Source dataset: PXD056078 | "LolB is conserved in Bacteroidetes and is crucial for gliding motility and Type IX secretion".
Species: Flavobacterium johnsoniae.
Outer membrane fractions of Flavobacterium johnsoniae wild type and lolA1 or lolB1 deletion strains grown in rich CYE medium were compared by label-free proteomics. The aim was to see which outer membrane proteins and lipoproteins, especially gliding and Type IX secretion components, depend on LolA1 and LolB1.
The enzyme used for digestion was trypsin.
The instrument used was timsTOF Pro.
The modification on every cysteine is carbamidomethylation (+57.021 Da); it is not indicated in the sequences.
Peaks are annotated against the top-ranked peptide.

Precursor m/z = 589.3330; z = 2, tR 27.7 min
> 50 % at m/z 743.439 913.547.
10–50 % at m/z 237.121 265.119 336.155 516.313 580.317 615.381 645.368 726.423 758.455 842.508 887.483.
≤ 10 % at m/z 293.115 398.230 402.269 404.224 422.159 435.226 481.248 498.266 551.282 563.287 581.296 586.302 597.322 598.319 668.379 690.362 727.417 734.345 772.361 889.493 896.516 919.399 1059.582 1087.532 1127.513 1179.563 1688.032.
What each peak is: 237.121: a2, 265.119: b2, 336.155: b3, 402.269: y4, 435.226: b4, 516.313: y5, 563.287: b5, 615.381: y6, 743.439: y7, 842.508: y8, 896.516: y9-NH3, 913.547: y9, 1059.582: y10-NH3
Shortlist:
1) TYAVQVNGVVK [99%]
Mods: none
Molecular formula: C53H88N14O16
Calculated monoisotopic mass: 1176.6503 Da
Precursor mass error: +1.0 ppm
Share of listed intensity explained: 66%
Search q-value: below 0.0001
Neutral mass: 1176.651 Da
Order taken from the database: T1-Y2, G8-K11